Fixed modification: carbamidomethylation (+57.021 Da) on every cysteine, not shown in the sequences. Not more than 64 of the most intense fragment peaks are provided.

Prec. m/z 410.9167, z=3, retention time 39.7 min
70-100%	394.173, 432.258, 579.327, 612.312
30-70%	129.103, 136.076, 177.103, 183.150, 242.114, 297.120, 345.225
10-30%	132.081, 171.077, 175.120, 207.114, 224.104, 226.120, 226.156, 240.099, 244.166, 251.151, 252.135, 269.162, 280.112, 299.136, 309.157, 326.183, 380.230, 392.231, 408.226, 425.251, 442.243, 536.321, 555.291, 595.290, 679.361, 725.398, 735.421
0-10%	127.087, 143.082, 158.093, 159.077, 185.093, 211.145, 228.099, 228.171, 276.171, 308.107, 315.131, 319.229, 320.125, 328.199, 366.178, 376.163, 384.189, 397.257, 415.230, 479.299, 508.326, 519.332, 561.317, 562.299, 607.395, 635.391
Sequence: unknown

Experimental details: This one is from Homo sapiens. Recorded for this sample: material: annulus fibrosus; clinical group: adolescent idiopathic scoliosis (young, non-degenerated); treatment: ex vivo explant culture with heavy arginine and lysine in hypoxia (1% oxygen); time: 7 days; medium: arginine- and lysine-free alpha-MEM with 10% dialysed FBS, Arg6 and Lys4. Digestion protease: trypsin. Instrument = Orbitrap Fusion Lumos; fragmentation = HCD.